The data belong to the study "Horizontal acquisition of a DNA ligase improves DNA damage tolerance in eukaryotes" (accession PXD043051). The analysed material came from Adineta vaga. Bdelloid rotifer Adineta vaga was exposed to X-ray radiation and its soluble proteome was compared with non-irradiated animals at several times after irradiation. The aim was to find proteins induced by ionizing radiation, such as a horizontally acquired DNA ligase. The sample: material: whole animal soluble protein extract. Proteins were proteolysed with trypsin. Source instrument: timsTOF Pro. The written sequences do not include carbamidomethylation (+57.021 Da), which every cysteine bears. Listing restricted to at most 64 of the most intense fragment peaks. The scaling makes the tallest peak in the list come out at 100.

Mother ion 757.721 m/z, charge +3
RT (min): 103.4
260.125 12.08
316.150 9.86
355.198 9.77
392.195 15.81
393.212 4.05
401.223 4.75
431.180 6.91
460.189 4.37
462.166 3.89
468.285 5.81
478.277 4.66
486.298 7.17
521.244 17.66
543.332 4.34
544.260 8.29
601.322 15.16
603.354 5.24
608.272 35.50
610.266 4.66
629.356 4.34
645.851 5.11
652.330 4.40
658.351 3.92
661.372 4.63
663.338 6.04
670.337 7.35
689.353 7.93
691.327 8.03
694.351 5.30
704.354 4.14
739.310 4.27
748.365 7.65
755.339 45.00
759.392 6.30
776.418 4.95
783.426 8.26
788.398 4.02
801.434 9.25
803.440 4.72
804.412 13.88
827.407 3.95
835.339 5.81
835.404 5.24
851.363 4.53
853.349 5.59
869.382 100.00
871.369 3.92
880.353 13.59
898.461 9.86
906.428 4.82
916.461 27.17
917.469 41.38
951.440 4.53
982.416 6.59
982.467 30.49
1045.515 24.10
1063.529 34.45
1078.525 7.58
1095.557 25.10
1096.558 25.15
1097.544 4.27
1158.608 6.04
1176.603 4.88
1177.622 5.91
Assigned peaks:
y3 +MNK: 392.195
y4 +E: 521.244
y5 +S: 608.272
y6 +F: 755.339
y7 +N: 869.382
y8 +L: 982.467
y9 +L: 1095.557
b3 +TGT: 260.125
b5 +IL: 486.298
b6 +D: 601.322
b8 +SL: 801.434
b9 +D: 916.461
b10 +F: 1063.529
b11 +I: 1176.603
y7-H2O: 851.363
y9-NH3: 1078.525
y14-NH3^2+: 827.407
b4-H2O: 355.198
b5-H2O: 468.285
b7-H2O: 670.337
b8-H2O: 783.426
b9-H2O: 898.461
b10-H2O: 1045.515
b11-H2O: 1158.608
internal-LDS: 316.150
internal-DSLD: 431.180
internal-SEMN: 462.166
y9 13C: 1096.558
Plausible peptides:
1) TGTILDSLDFILLNFSEMNK 99%
Formula: C102H163N23O33S | Explained intensity: 68% | Backbone bonds with an ion: 13 of 19 | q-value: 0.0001 | Stretches of unproven order: T1-T3, S7-L8, M18-K20